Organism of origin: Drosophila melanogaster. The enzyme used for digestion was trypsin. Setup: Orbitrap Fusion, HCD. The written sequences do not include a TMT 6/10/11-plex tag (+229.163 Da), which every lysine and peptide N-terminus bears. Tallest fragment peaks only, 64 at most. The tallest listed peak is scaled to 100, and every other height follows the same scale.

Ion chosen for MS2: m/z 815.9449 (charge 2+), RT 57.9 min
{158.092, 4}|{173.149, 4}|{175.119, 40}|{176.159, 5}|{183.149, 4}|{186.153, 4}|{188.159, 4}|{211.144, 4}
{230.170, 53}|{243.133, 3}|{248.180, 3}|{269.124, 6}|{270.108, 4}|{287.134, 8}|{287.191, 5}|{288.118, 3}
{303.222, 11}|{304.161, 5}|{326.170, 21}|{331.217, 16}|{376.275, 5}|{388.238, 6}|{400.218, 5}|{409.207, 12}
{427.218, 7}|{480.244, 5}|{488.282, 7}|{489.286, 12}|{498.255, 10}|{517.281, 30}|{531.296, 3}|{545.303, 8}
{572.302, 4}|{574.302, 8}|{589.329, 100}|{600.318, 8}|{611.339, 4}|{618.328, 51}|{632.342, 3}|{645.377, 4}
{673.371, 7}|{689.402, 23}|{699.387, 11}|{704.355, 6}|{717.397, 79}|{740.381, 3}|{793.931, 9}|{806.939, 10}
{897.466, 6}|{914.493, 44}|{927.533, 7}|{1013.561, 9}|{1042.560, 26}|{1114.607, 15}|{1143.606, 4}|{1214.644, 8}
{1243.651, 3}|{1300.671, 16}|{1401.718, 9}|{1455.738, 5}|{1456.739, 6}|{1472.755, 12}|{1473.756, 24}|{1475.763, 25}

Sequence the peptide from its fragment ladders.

Precursor neutral mass is 1629.875 Da (m/z 815.9449, charge state 2+).

The y ladder begins at 19.018 (water plus a proton) and is read from the C-terminus:
y1 175.119: +156.101 = R
y2 304.161: +129.042 = E
y4 488.282: +184.121 = a gap that may be A + L/I (this step gives no order)
y5 589.329: +101.047 = T
y6 704.355: +115.026 = D
y8 914.493: +210.138 = a gap that may be L/I + P (this step gives no order)
y9 1013.561: +99.068 = V
y10 1114.607: +101.046 = T
y11 1243.651: +129.044 = E
y12 1300.671: +57.020 = G
Beyond the last y ion, up to the whole peptide (MH+): 330.21 = T with the terminal +229.16

b ions: N-terminus first, starting mass one proton (1.007):
b1 331.217: +330.210 = T with the terminal +229.16
b2 388.238: +57.021 = G
b3 517.281: +129.043 = E
b4 618.328: +101.047 = T
b5 717.397: +99.069 = V
b7 927.533: +210.136 = a gap that may be L/I + P (this step gives no order)
b8 1042.560: +115.027 = D
b9 1143.606: +101.046 = T
b10 1214.644: +71.038 = A
Subtract the last b ion from the whole peptide (MH+, less water): 398.23 = an unread stretch

Across the two ladders, b 1214.644 to the complement of y 304.161: 113.08 = L/I

From these steps alone: TGETV<gap 210.136>DTALER. Read L as L or I.

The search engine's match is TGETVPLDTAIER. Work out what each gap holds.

The gap of 210.136 is PL, calculated 210.137.
Peptide mass: 1629.878 Da (calculated).

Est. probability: 99%
Ion assignments: y1-NH3+ (158.09), y1+ (175.12), int. PL-CO (183.15), int. PL (211.14), whole tag (230.17), int. IE (243.13), int. GET-H2O (270.11), y2-NH3+ (287.13), int. GET (288.12), a1+ (303.22), y2+ (304.16), int. PLD (326.17), b1+ (331.22), b2+ (388.24), y3-NH3+ (400.22), int. ETVP (427.22), y4+ (488.28), a3+ (489.29), int. PLDTA (498.26), b3+ (517.28), y5-NH3+ (572.30), y5+ (589.33), b4-H2O+ (600.32), int. PLDTAI (611.34), b4+ (618.33), a5+ (689.40), b5-H2O+ (699.39), y6+ (704.36), b5+ (717.40), parent-H2O++ (806.94), y8-NH3+ (897.47), y8+ (914.49), b7+ (927.53), y9+ (1013.56), b8+ (1042.56), y10+ (1114.61), b9+ (1143.61), b10+ (1214.64), y11+ (1243.65), y12+ (1300.67)